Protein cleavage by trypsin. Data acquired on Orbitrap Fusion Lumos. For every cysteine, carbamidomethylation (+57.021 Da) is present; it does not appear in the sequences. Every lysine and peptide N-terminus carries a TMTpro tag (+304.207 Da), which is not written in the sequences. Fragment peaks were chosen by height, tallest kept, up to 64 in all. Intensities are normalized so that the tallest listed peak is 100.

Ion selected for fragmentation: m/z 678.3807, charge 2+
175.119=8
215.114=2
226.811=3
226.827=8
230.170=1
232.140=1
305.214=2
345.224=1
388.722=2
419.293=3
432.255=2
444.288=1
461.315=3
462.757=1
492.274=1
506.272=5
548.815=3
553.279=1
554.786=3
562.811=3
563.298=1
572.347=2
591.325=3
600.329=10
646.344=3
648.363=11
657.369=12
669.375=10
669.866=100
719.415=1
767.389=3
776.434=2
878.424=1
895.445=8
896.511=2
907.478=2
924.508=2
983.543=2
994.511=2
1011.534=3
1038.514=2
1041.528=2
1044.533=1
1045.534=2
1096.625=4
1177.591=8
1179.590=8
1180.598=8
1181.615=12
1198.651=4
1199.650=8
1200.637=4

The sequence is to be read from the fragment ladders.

Precursor (2+) at m/z 678.3807: neutral mass 1354.747 Da.

Beginning at water plus a proton (19.018), read the y ions from the C-terminus:
y1 175.119: +156.101 = R
y2 232.140: +57.021 = G
y3 345.224: +113.084 = L/I
y4 432.255: +87.031 = S
y5 563.298: +131.043 = M
y7 767.389: +204.091 = a gap (could be F + G, in either order)
y8 895.445: +128.056 = Q
From the end of the y ladder to the whole peptide (MH+): 460.31 = R with the terminal +304.21

b ladder as read from the N-terminus, with a proton (1.007) as the base:
b1 461.315: +460.308 = R with the terminal +304.21
b(n) 924.508: +463.193 = a gap of unknown composition
b(n) 1011.534: +87.026 = S
Gap between the last b ion and the whole peptide (MH+, less water): 326.21 = a gap of unknown composition

From these steps alone: RQ{204.091}MSLGR. Mass does not tell L from I, so L stands for either.

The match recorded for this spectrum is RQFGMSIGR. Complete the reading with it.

FG accounts for the 204.091 gap (calc. 204.090).
Its calculated mass is 1354.746 Da, and the precursor gives 1354.747.

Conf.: almost certain
Ion assignments: y1 = 175.119, y2-NH3 = 215.114, y2 = 232.140, tag ion = 305.214, y3 = 345.224, b4-NH3^2 = 388.722, y4 = 432.255, b1 = 461.315, b5^2 = 462.757, b6^2 = 506.272, b7^2 = 562.811, y5 = 563.298, b2-NH3 = 572.347, b8^2 = 591.325, parent-H2O^2 = 669.375, parent-NH3^2 = 669.866, b3-NH3 = 719.415, y7 = 767.389, b4-NH3 = 776.434, y8-NH3 = 878.424, y8 = 895.445, a5 = 896.511, b5-NH3 = 907.478, b5 = 924.508, a6 = 983.543, b6-NH3 = 994.511, b6 = 1011.534